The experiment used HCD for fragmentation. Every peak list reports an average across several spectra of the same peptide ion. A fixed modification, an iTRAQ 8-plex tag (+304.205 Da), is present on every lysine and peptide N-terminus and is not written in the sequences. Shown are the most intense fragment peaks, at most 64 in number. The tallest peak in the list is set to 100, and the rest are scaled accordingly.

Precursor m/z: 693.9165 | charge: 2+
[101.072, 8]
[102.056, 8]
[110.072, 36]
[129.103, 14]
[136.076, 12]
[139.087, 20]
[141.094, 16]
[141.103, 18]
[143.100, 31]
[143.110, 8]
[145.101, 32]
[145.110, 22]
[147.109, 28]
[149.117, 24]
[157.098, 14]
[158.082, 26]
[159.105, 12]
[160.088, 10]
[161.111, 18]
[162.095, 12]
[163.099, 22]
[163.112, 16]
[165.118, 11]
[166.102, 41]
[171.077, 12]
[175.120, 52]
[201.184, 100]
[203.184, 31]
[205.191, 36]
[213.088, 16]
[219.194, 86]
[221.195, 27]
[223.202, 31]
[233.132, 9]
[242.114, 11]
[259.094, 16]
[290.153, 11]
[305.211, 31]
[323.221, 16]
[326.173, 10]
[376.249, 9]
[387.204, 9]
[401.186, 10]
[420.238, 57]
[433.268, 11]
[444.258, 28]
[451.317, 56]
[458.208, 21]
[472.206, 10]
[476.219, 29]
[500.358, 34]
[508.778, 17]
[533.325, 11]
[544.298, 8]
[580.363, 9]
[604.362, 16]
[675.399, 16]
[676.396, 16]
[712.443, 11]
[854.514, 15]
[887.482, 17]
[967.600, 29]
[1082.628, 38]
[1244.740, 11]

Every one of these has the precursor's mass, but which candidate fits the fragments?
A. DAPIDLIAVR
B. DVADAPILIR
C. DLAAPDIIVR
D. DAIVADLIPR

C = DLAAPDIIVR. b and y ions matched: 3 for A, 3 for B, 10 for C and 4 for D.

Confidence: very strong, 99%
Identified fragments:
y1	175.120
intact tag	305.211
b1	420.238
y4	500.358
b2	533.325
b3	604.362
b4	675.399
y6	712.443
y8	854.514
b6	887.482
y9	967.600